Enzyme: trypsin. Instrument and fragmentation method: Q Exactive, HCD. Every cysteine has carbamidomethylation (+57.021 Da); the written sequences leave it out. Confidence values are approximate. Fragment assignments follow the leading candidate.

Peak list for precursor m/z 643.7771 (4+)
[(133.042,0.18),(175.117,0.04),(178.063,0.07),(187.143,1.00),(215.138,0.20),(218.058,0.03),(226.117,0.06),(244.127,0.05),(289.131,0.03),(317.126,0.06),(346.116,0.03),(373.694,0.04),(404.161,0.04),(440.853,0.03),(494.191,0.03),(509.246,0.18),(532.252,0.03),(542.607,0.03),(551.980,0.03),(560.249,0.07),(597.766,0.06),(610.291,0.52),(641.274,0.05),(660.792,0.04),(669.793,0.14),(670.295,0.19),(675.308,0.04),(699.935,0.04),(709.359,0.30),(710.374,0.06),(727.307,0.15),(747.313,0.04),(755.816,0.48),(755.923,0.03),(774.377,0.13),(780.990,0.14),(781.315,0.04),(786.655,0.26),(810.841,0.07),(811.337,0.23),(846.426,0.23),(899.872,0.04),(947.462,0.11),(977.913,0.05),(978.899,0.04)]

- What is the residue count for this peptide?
  Peptide length = 23 residues.

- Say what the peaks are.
  - 175.117: y1 +R
- 509.246: y4 +GNY
- 610.291: y5 +T
- 709.359: y6 +V
- 947.462: y8 +TH
- 597.766: y10++ +SC
- 669.793: y12++ +GS
- 727.307: y13++ +D
- 755.816: y14++ +G
- 977.913: y18++
- 786.655: y21+++ +DKC
- 215.138: b2 +TL
- 675.308: b6
- 774.377: b7 +V
- 560.249: b10++ +CQG
- 660.792: y12-H2O++
- 810.841: y15-H2O++
- 811.337: y15-NH3++
- 187.143: a2
- 218.058: int. CG
- 244.127: int. DK
- 289.131: int. KC
- 317.126: int. CGV
- 346.116: int. CQG
- 133.042: Imm-C(cam)
- 670.295: y12++ isotope

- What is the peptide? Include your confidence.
  TLDKCGVCQGDGSSCTHVTGNYR
ID confidence: almost certain, 99%
Also possible: none